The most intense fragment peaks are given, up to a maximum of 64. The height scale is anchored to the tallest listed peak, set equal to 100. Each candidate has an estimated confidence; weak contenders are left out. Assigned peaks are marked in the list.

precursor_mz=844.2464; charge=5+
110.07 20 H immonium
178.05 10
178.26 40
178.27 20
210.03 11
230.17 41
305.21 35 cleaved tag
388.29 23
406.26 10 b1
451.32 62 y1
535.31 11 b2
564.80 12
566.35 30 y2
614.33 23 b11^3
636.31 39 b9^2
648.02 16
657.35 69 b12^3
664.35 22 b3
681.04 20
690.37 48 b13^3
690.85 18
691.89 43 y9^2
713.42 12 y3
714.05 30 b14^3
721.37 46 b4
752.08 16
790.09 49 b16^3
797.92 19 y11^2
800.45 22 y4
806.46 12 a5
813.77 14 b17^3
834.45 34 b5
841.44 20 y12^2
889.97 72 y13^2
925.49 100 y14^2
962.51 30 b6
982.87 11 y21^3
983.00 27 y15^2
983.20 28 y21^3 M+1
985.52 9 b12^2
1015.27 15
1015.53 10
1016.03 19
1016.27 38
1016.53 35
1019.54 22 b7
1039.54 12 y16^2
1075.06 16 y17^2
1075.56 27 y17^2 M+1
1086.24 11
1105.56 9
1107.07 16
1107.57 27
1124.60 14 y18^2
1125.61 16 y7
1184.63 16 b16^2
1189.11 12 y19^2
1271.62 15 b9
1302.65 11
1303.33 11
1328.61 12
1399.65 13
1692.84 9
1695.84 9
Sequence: (+304.21)-TEEGLQGHDHK(+304.21)EVALDAPSPDRTPEVSFDK(+304.21) (confidence 0.99)
Mods: a TMTpro tag on the N-terminus, a TMTpro tag on K11 and a TMTpro tag on K30 | Theoretical neutral mass: 4216.1858 Da | Mass error: +2.3 ppm | Explained intensity: 70% | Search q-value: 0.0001 | Source protein: Complex I intermediate-associated protein 30, mitochondrial (Ndufaf1, Q9CWX2) | Position in protein: 56-85 | Taxon: Mus musculus | Precursor neutral mass: 4216.196 Da | Residues whose order the peaks leave open: H8-D9, H10-K11, P20-D21, R22-T23, P24-V26

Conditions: This sample is of Mus musculus origin. Experimental condition: material: heart. The protease used was trypsin. Note that the data were acquired on Orbitrap Fusion Lumos with HCD fragmentation.